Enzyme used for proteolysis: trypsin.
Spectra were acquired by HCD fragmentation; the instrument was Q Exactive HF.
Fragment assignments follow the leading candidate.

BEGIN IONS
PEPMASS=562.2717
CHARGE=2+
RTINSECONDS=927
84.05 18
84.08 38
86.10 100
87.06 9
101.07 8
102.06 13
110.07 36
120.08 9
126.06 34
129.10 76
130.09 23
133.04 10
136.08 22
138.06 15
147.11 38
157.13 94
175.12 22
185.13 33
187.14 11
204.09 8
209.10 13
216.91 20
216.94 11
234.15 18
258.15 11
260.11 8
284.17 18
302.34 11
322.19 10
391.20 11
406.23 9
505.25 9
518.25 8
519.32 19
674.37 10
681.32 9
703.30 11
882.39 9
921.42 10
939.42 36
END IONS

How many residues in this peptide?
The peptide is 10 residues long.

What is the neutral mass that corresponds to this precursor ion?
Applying (m/z − 1.00728) × 2 yields 1122.529 Da.

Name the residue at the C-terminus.
Lysine, K.

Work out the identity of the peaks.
[(84.05, "imm(E-H2O)"), (84.08, "imm(K-NH3)"), (86.10, "imm(L/I)"), (87.06, "imm(N)"), (101.07, "imm(Q)"), (102.06, "imm(E)"), (129.10, "y1-H2O"), (130.09, "y1-NH3"), (136.08, "imm(Y)"), (147.11, "y1"), (157.13, "a2"), (185.13, "b2"), (258.15, "y2-NH3"), (518.25, "y4"), (681.32, "y5"), (882.39, "y7"), (939.42, "y8")]

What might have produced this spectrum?
ALGSNYENQK, 99%

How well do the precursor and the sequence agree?
Theoretical m/z = 562.2726, thus error = -1.5 ppm.

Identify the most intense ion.
At m/z 86.10 the ion is imm(L/I), which denotes the immonium ion of leucine or isoleucine.